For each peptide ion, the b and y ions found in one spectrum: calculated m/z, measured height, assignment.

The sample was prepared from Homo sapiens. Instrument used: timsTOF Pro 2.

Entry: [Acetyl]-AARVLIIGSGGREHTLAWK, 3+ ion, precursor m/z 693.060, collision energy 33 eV
333.19/596 y_2
404.23/469 y_3
440.26/350 b_4
517.31/288 y_4
553.35/296 b_5
597.36/41 b_12++
618.36/600 y_5
621.32/407 y_11++
649.83/999 y_12++
666.43/444 b_6
706.38/444 y_13++
730.41/679 b_14++
755.42/247 y_6
779.51/90 b_7
780.93/378 b_15++
819.46/382 y_15++
836.54/452 b_8
837.48/917 b_16++
872.99/785 b_17++
966.03/350 b_18++
1154.61/284 y_10
1298.66/296 y_12

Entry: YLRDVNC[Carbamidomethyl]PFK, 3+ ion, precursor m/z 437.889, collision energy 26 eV
274.64/295 b_4++
277.15/157 b_2
294.18/285 y_2
381.20/322 b_6++
391.23/283 y_3
509.74/219 b_8++
518.26/126 y_8++
548.28/378 b_4
551.26/407 y_4
574.80/999 y_9++
647.35/184 b_5
665.31/260 y_5
761.39/347 b_6
879.40/107 y_7
921.42/43 b_7
1035.50/118 y_8

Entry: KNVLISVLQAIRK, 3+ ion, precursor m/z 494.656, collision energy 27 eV
243.15/379 b_2
364.74/374 y_6++
416.30/431 y_3
455.30/365 b_4
457.79/999 y_8++
487.34/823 y_4
514.33/462 y_9++
533.83/480 b_10++
568.38/673 b_5
570.88/651 y_10++
615.39/832 y_5
620.41/484 y_11++
655.41/321 b_6
668.43/414 b_12++
677.43/400 y_12++
728.48/625 y_6
754.48/172 b_7
827.55/365 y_7
867.57/453 b_8
914.58/207 y_8
995.62/361 b_9
1027.66/242 y_9
1140.75/427 y_10

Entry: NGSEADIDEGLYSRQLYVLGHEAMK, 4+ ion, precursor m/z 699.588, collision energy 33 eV
388.15/469 b_4
393.20/436 y_7++
459.18/312 b_5
478.23/283 y_4
524.27/447 y_9++
615.29/240 y_5
672.31/610 y_6
687.29/283 b_7
722.89/381 y_12++
766.41/396 y_13++
785.40/258 y_7
802.32/320 b_8
847.94/443 y_14++
874.91/414 b_16++
884.47/269 y_8
904.48/385 y_15++
931.36/403 b_9
932.99/999 y_16++
997.51/519 y_17++
1047.53/330 y_9
1055.03/814 y_18++
1062.52/381 b_19++
1111.57/396 y_19++
1160.61/36 y_10
1169.08/261 y_20++
1204.60/327 y_21++

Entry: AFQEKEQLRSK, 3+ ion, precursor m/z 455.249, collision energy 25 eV
444.77/357 y_7++
503.33/349 y_4
509.29/623 y_8++
565.80/466 b_9++
573.32/415 y_9++
631.39/270 y_5
646.85/999 y_10++
733.35/47 b_6
760.43/678 y_6
888.53/302 y_7
1017.57/376 y_8

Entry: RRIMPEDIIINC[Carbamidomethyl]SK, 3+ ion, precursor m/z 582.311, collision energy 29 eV
279.17/497 b_4++
394.18/304 y_3
449.73/999 b_7++
506.27/415 b_8++
508.22/266 y_4
557.33/201 b_4
562.82/592 b_9++
619.36/312 b_10++
621.30/225 y_5
676.38/350 b_11++
734.39/307 y_6
756.39/337 b_12++
783.43/125 b_6
794.91/228 y_13++
799.91/261 b_13++
847.47/345 y_7
898.46/144 b_7
962.50/171 y_8
1011.54/386 b_8
1091.54/106 y_9
1188.59/98 y_10
1319.63/166 y_11

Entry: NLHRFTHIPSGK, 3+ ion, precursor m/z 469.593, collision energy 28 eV
291.17/593 y_3
388.22/721 y_4
453.74/999 b_7++
501.30/300 y_5
510.28/946 b_8++
590.32/999 y_10++
602.32/992 b_10++
906.47/451 b_7
1019.55/158 b_8

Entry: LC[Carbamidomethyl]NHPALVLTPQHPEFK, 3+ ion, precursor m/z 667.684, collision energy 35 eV
347.16/938 b_6++
388.16/395 b_3
441.73/808 y_7++
453.24/512 b_8++
492.25/974 y_8++
520.28/728 y_4
525.22/783 b_4
598.33/931 y_10++
657.34/462 y_5
693.31/709 b_6
741.39/555 b_13++
785.39/290 y_6
806.40/339 b_7
854.44/574 b_15++
882.45/820 y_7
905.47/444 b_8
983.49/518 y_8
1018.55/796 b_9
1096.58/999 y_9
1119.60/278 b_10

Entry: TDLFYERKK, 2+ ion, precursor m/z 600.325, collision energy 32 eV
275.21/522 y_2
330.17/885 b_3
431.31/395 y_3
560.35/999 y_4
723.41/472 y_5
769.34/445 b_6
870.48/736 y_6
925.44/173 b_7
983.57/440 y_7
1053.54/295 b_8
1098.59/581 y_8

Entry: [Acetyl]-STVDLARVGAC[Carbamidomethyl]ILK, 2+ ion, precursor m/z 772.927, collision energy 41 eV
260.20/495 y_2
445.19/691 b_4
533.31/430 y_4
558.28/747 b_5
629.31/681 b_6
661.37/999 y_6
785.42/392 b_7
884.48/233 b_8
941.51/308 b_9
987.58/906 y_9
1012.54/681 b_10
1172.57/327 b_11
1215.69/93 y_11
1285.66/878 b_12
1398.74/663 b_13

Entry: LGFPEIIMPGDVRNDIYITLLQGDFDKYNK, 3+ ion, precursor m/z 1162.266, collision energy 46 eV
552.31/601 y_4
657.36/999 b_6
770.44/485 b_7
901.49/463 b_8
1170.59/268 b_11
1244.13/514 y_21++
1292.66/775 y_22++
1358.18/485 y_23++
1425.76/384 b_13